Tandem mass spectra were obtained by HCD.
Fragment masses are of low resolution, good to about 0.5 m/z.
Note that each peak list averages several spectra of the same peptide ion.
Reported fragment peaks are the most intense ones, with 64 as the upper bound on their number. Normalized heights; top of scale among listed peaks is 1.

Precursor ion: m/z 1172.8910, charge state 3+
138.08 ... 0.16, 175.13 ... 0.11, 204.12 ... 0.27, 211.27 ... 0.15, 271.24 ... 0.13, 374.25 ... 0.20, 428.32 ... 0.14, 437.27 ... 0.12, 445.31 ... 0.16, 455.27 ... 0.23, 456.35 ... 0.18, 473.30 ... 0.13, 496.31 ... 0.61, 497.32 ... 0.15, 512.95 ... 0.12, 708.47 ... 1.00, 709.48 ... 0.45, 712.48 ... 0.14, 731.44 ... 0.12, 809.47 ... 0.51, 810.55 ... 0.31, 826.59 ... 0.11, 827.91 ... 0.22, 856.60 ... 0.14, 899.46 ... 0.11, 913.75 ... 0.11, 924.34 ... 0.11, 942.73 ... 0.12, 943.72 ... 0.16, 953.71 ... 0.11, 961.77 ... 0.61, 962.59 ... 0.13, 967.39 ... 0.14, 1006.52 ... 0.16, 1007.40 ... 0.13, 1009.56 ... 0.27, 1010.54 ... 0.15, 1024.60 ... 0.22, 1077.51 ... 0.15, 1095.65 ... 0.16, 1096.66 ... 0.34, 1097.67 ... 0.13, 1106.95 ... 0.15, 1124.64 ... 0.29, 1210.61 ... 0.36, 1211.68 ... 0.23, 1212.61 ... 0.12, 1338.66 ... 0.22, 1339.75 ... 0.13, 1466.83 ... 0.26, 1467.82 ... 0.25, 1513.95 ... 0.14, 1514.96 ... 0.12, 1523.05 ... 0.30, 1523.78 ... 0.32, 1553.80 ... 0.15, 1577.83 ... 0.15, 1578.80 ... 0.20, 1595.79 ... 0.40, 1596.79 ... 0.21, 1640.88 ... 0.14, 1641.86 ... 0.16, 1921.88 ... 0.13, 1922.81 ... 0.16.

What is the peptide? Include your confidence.
TTNGVPNGTAHSNSGTVPLASSQQNSSLTPDGTYR, probability 99%

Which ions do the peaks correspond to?
708.47 [y6]; 961.77 [y18^2]; 496.31 [y4]; 809.47 [y7]; 709.48 [y6 iso1]; 1595.79 [b17]; 1210.61 [y11]; 1096.66 [y10]; 810.55 [y7 iso1]; 1523.05 [y30^2]; 1124.64 [y22-H2O^2]; 1009.56 [y9]; 1466.83 [y13]; 1467.82 [y13 iso1]; 455.27 [b5-H2O]; 1211.68 [y11 iso1]; 1338.66 [y12 or b14]; 1596.79 [b17 iso1]; 374.25 [b4]; 1578.80 [b17-NH3]; 445.31 [a5]; 1922.81 [y18 iso1]; 1641.86 [y15 iso1]; 497.32 [y4 iso1]; 1010.54 [y9 iso1]; 1577.83 [b17-H2O]; 1553.80 [y14]; 1640.88 [y15]; 1513.95 [y30-H2O^2]; 856.60 [y16^2]; 1097.67 [y10 iso1]; 1921.88 [y18]; 473.30 [b5]; 175.13 [y1]

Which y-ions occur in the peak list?
y1, y4, y6, y7, y9, y10, y11, y13, y14, y15, y16, y18 and y30.

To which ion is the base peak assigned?
The peak at m/z 708.47 is the ion y6, which here means the last 6 residues (PDGTYR), charge 1+.